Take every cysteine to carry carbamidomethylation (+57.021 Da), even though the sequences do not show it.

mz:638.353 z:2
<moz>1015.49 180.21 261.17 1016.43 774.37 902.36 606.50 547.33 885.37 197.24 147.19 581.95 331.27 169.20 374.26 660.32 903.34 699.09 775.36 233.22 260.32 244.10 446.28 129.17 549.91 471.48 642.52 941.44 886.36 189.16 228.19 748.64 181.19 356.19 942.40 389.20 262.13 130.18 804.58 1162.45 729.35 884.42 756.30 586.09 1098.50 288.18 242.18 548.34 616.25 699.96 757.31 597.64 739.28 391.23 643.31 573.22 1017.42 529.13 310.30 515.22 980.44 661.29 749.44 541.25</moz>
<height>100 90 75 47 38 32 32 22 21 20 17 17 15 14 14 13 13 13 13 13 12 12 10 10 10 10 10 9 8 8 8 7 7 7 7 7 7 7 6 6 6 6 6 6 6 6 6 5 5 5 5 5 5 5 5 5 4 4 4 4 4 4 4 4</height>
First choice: IM[Oxidation]LQNLTDALK - confident
Elemental formula: C55H98N14O18S
From protein: Integrator complex subunit 11 (IntS11, Q9VAH9)
Residues: 492-502
Protein's organism: Drosophila melanogaster
Observed mass: 1274.691 Da
Assigned peaks:
y1-H2O: 129.17
y1: 147.19
a2: 233.22
y2-H2O: 242.18
y2: 260.32
b2: 261.17
y3: 331.27
b3-H2O: 356.19
b3: 374.26
y4: 446.28
y5: 547.33
y5 13C: 548.34
y10^2: 581.95
b5: 616.25
y6-H2O: 642.52
y6: 660.32
y6 13C: 661.29
b6: 729.35
y7-H2O: 756.30
y7: 774.37
y7 13C: 775.36
y8-H2O: 884.42
y8-NH3: 885.37
y8-NH3 13C: 886.36
y8: 902.36
y8 13C: 903.34
y9: 1015.49
y9 13C: 1016.43

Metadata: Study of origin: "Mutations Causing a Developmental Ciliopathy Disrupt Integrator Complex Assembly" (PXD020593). Species listed for the study: Drosophila melanogaster and Homo sapiens. Sample details: strain: S2. The digest was prepared with trypsin. Which instrument? Orbitrap Fusion. Low-resolution MS/MS; allow 0.5 m/z on fragment masses.